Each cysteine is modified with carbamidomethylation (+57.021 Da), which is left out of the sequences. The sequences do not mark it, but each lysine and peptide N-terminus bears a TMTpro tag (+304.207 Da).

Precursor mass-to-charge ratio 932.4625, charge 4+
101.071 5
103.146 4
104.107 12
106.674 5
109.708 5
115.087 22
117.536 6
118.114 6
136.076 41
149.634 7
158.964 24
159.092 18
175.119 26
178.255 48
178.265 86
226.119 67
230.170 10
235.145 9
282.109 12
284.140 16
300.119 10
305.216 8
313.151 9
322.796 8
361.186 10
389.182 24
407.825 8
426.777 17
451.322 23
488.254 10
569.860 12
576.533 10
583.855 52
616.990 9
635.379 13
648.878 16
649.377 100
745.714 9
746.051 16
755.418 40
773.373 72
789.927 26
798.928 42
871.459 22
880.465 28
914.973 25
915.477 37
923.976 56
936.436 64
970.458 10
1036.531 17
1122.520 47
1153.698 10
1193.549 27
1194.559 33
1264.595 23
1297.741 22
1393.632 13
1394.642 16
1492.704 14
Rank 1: KDVSGAMPDSYSPQYVEAAWYPWWER (99%)
Theoretical neutral mass: 3725.8110 Da
Precursor mass error: +2.7 ppm
Explained intensity: 72%
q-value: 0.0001
Observed mass: 3725.821 Da
Explained peaks:
175.12: y1
773.37: y5
936.44: y6
1122.52: y7
1193.55: y8
1264.60: y9
1393.63: y10
1492.70: y11
426.78: b2 2+
583.86: b6 2+
1297.74: b7
649.38: b7 2+
755.42: b9 2+
798.93: b10 2+
880.47: b11 2+
923.98: b12 2+
1036.53: b14 2+
789.93: b10-H2O 2+
871.46: b11-H2O 2+
914.97: b12-H2O 2+
915.48: b12-NH3 2+
226.12: internal PQ
282.11: internal PDS-H2O
284.14: internal PW
300.12: internal PDS
313.15: internal SPQ
389.18: internal PQY
488.25: internal PQYV
101.07: Imm-Q
136.08: Imm-Y
159.09: Imm-W
305.22: tag ion
1194.56: y8 M+1
1394.64: y10 M+1

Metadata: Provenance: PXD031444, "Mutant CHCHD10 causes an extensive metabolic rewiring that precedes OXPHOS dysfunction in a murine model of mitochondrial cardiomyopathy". The sample was sourced from Mus musculus. Protease: trypsin. The instrument in this experiment was Orbitrap Fusion Lumos; ions were fragmented by HCD.